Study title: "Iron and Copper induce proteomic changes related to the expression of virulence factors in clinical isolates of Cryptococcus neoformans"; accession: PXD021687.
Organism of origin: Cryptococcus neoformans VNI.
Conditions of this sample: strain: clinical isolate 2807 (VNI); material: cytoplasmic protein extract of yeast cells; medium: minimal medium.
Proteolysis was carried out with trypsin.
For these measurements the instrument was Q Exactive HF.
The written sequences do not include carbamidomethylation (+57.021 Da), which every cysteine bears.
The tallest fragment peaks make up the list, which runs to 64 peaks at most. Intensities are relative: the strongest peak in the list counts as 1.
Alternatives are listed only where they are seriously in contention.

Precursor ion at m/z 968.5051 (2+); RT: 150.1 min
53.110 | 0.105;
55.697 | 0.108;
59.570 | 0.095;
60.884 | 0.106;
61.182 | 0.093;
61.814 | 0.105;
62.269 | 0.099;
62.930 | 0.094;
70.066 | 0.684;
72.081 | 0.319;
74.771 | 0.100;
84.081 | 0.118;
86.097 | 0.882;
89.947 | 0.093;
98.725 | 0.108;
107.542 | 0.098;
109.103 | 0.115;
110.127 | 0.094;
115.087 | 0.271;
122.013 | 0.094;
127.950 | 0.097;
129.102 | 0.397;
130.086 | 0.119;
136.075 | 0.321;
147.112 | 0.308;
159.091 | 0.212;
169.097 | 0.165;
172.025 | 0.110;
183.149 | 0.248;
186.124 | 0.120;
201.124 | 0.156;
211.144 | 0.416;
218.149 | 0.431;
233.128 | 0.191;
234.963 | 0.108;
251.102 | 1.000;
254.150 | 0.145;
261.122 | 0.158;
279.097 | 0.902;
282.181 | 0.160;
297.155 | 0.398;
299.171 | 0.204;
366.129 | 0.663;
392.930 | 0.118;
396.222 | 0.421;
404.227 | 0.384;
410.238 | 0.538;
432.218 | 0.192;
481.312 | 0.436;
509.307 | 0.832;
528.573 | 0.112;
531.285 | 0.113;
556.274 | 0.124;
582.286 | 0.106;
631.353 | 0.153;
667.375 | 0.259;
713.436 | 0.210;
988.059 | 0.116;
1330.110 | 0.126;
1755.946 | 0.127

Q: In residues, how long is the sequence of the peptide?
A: Its length is 18 residues.

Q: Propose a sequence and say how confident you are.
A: LPAQVSAFFDQTGGLWAK, 99%

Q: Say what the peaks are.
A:
70.07 → imm. P
72.08 → imm. V
84.08 → imm. K-NH3
86.10 → imm. L/I
129.10 → y1-H2O
130.09 → y1-NH3
147.11 → y1
159.09 → imm. W
169.10 → internal-PA
183.15 → a2
201.12 → y2-NH3
211.14 → b2
218.15 → y2
282.18 → b3
297.16 → internal-PAQ
299.17 → internal-AQV
396.22 → internal-PAQV
404.23 → y3
410.24 → b4
481.31 → a5
509.31 → b5
631.35 → y6
667.38 → b7